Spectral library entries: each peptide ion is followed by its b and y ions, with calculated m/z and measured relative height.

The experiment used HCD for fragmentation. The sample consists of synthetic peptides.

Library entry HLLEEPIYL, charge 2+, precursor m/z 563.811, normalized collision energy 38
132.102 15 y1
251.150 57 b2
295.165 41 y2
364.234 20 b3
493.277 28 b4
505.302 1 y4
622.320 100 b5
719.372 17 b6
832.456 16 b7

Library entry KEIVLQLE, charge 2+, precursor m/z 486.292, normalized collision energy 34
148.060 100 y1
235.652 1 b4 2+
258.145 9 b2
261.145 54 y2
292.194 5 b5 2+
356.224 4 b6 2+
371.229 14 b3
389.203 2 y3
470.297 32 b4
583.381 37 b5
711.440 48 b6
824.524 10 b7

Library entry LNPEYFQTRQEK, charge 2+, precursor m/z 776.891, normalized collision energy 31
147.113 3 y1
228.134 16 b2
276.155 1 y2
325.187 1 b3
404.214 1 y3
454.230 2 b4
468.749 1 y7 2+
550.280 7 y8 2+
560.315 3 y4
614.801 4 y9 2+
617.293 1 b5
661.363 7 y5
663.328 100 y10 2+
703.839 1 b11 2+
720.349 10 y11 2+
764.361 1 b6
789.421 9 y6
892.420 1 b7
936.490 14 y7
1099.553 14 y8
1149.569 1 b9
1228.596 4 y9
1277.627 1 b10
1325.648 17 y10
1406.670 1 b11
1439.691 1 y11

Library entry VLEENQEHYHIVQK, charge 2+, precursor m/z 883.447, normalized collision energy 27
147.113 10 y1
213.160 32 b2
275.171 55 y2
342.202 12 b3
374.240 80 y3
471.245 11 b4
487.324 28 y4
585.288 8 b5
624.383 38 y5
640.289 51 b10 2+
648.328 19 y10 2+
696.831 33 b11 2+
712.849 54 y11 2+
713.346 30 b6
746.365 50 b12 2+
777.371 100 y12 2+
787.446 27 y6
810.394 85 b13 2+
833.913 29 y13 2+
842.389 8 b7
924.505 45 y7
979.448 32 b8
1053.548 24 y8
1142.511 36 b9
1181.606 21 y9
1279.570 42 b10
1295.649 32 y10
1392.654 69 b11
1424.692 12 y11
1491.723 69 b12
1553.734 25 y12

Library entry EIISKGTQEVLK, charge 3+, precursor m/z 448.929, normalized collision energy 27
147.113 19 y1
243.134 4 b2
260.197 8 y2
286.176 2 b5 2+
359.265 4 y3
451.769 22 y8 2+
488.308 9 y4
495.285 100 y9 2+
551.827 66 y10 2+
571.345 6 b5
608.369 4 y11 2+
616.366 5 y5
628.366 42 b6
717.414 2 y6
774.436 32 y7
902.531 4 y8
989.563 4 y9

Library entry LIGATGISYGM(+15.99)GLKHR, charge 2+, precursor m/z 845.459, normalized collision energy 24
175.119 40 y1
312.178 23 y2
440.273 12 y3
513.303 15 b6
626.387 20 b7
668.346 39 y12 2+
732.375 100 y14 2+
788.917 29 y15 2+
977.499 12 y8
1064.531 90 y9
1177.615 15 y10
1335.684 19 y12

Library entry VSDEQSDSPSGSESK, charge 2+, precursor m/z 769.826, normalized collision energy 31
147.113 4 y1
187.108 16 b2
234.145 15 y2
302.135 17 b3
363.187 6 y3
431.177 17 b4
450.219 8 y4
507.241 15 y5
554.741 4 y11 2+
559.236 13 b5
594.273 9 y6
619.263 3 y12 2+
646.268 4 b6
676.776 1 y13 2+
691.326 77 y7
720.292 6 y14 2+
761.295 12 b7
778.358 57 y8
848.327 6 b8
893.385 40 y9
980.417 100 y10
1108.475 29 y11
1237.518 10 y12
1352.545 14 y13
1439.577 9 y14

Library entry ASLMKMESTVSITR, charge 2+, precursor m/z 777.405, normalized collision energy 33
159.076 4 b2
175.119 19 y1
272.160 24 b3
276.167 4 y2
389.251 3 y3
403.201 7 b4
476.283 9 y4
531.296 3 b5
575.351 6 y5
576.308 21 y10 2+
641.828 9 y11 2+
662.336 10 b6
676.399 7 y6
698.370 7 y12 2+
741.886 5 y13 2+
763.431 27 y7
791.379 3 b7
892.473 44 y8
979.459 2 b9
1023.514 100 y9
1151.609 41 y10
1282.649 17 y11

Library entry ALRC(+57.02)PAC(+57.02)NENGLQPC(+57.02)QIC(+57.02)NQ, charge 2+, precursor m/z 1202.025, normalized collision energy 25
147.076 2 y1
261.119 10 y2
341.230 8 b3
421.150 32 y3
501.260 8 b4
534.234 7 y4
662.293 4 y5
669.350 7 b6
742.840 2 b13 2+
822.323 2 y6
829.381 5 b7
919.376 100 y7
935.411 3 b16 2+
943.424 5 b8
991.953 4 b17 2+
1047.435 11 y8
1071.969 2 b18 2+
1072.466 13 b9
1128.990 2 b19 2+
1186.509 10 b10
1217.540 3 y10
1243.531 3 b11
1331.583 3 y11
1356.615 27 b12
1484.673 98 b13
1741.757 3 b15
1869.815 4 b16
1982.899 5 b17

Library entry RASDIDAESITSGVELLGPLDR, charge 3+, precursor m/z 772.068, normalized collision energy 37
158.092 2 b3 2+
175.119 35 y1
250.645 1 y4 2+
290.146 4 y2
329.661 2 b6 2+
365.180 4 b7 2+
403.230 1 y3
429.701 4 b8 2+
430.204 16 b4
473.217 6 b9 2+
500.283 28 y4
529.759 3 b10 2+
543.289 8 b5
557.304 100 y5
580.283 14 b11 2+
658.315 37 b6
670.388 35 y6
701.844 1 b14 2+
729.353 21 b7
783.472 22 y7
858.395 27 b8
912.515 26 y8
945.427 31 b9
1000.513 2 y19 2+
1011.583 7 y9
1058.511 13 b10
1068.605 15 y10
1155.637 13 y11
1159.559 5 b11
1246.591 2 b12
1256.684 14 y12
1303.612 14 b13
1402.681 3 b14
1531.724 5 b15

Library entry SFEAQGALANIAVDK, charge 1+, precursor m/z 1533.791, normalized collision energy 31
361.208 16 y3
364.150 29 b3
432.245 41 y4
435.187 22 b4
545.329 48 y5
563.246 23 b5
620.267 31 b6
659.372 100 y6
691.305 95 b7
730.409 94 y7
804.389 73 b8
843.493 82 y8
875.426 59 b9
971.552 76 y10
989.469 49 b10
1102.553 85 b11
1170.648 25 y12
1387.685 25 b14

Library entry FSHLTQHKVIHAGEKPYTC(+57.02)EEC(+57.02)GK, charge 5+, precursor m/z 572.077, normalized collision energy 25
235.108 50 b2
364.165 23 y3
372.167 31 b3
426.212 20 b7 2+
443.579 100 b11 3+
467.258 49 b12 3+
485.251 15 b4
486.265 11 b13 3+
490.259 23 b8 2+
493.208 41 y4
510.218 27 y13 3+
555.905 16 y14 3+
626.622 28 y16 3+
636.273 15 y10 2+
664.865 53 b11 2+
669.320 50 y17 3+
715.007 25 y18 3+
729.305 82 y12 2+
764.824 92 y13 2+
782.281 27 y6
791.376 18 y20 3+
883.328 15 y7